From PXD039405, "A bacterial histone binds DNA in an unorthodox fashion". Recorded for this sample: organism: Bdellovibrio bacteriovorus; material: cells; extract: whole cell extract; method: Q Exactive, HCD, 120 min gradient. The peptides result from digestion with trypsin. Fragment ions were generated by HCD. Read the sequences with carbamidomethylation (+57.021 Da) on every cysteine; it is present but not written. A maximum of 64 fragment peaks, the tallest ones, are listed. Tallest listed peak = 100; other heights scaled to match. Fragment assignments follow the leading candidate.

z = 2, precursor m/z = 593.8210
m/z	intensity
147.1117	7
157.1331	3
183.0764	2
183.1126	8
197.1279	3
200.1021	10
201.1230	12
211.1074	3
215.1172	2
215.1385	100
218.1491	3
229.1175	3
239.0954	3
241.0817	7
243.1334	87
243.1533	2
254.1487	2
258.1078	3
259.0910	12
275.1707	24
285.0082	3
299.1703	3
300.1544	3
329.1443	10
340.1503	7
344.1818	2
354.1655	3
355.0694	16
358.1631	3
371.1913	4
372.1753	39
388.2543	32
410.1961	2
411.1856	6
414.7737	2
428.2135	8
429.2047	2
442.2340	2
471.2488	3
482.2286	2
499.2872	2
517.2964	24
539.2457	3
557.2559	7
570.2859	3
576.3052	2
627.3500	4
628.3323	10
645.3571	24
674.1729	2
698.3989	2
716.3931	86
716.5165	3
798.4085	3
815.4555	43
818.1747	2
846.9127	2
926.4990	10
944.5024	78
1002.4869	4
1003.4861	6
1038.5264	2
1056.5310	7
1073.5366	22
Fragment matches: 147.1117 is y1 +K, 218.1491 is y2 +A, 275.1707 is y3 +G, 388.2543 is y4 +L, 517.2964 is y5 +E, 645.3571 is y6 +Q, 716.3931 is y7 +A, 815.4555 is y8 +V, 944.5024 is y9 +E, 1073.5366 is y10 +E, 243.1334 is b2 +LE, 372.1753 is b3 +E, 471.2488 is b4 +V, 201.1230 is y2-NH3, 499.2872 is y5-H2O, 627.3500 is y6-H2O, 628.3323 is y6-NH3, 926.4990 is y9-H2O, 354.1655 is b3-H2O, 215.1385 is a2, 344.1818 is a3, 200.1021 is int(AQ), 211.1074 is int(EV-H2O), 229.1175 is int(EV), 241.0817 is int(EE-H2O), 258.1078 is int(QE), 259.0910 is int(EE), 299.1703 is int(VAQ), 300.1544 is int(EVA), 329.1443 is int(AQE), 371.1913 is int(QEL), 428.2135 is int(EVAQ)
Top candidate: LEEVAQELGAK
Estimated confidence: confident, 99%
Mods: none; Formula: C51H87N13O19; Monoisotopic mass: 1185.6241 Da; Precursor mass error: +2.8 ppm; Cleavages seen: 10 of 10; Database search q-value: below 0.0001; Observed mass: 1185.627 Da